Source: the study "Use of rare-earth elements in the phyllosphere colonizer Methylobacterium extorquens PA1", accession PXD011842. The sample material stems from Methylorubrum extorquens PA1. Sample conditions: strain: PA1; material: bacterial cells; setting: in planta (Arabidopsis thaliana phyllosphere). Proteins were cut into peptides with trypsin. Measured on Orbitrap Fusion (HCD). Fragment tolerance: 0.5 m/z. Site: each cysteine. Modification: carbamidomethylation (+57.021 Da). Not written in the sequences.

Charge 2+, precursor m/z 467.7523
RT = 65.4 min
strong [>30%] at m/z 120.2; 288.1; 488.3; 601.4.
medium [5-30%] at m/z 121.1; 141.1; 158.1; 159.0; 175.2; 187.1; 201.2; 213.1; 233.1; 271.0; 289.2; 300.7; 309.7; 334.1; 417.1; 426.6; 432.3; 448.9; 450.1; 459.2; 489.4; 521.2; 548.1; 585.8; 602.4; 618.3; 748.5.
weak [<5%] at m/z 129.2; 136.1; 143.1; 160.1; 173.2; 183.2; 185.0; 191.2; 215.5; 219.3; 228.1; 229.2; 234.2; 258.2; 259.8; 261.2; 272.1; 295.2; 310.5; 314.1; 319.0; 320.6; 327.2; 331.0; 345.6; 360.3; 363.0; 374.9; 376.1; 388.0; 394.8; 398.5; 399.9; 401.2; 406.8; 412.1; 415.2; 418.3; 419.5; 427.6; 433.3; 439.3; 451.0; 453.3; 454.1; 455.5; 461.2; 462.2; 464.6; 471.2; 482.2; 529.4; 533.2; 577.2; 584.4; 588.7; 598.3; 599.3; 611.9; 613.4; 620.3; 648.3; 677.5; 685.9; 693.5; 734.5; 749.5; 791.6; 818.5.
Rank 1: DAFLAELR [confident]
Mods: none | Chemical formula: C42H67N11O13 | Calculated monoisotopic mass: 933.4920 Da | Precursor mass error: -2.1 ppm | Observed mass: 933.490 Da
Ions assigned: 175.2 (y1 +R), 288.1 (y2 +L), 417.1 (y3 +E), 488.3 (y4 +A), 601.4 (y5 +L), 748.5 (y6 +F), 187.1 (b2 +DA), 334.1 (b3 +F), 158.1 (y1-NH3), 584.4 (y5-NH3), 159.0 (a2), 120.2 (imm F), 418.3 (y3 iso1), 489.4 (y4 iso1), 602.4 (y5 iso1), 749.5 (y6 iso1)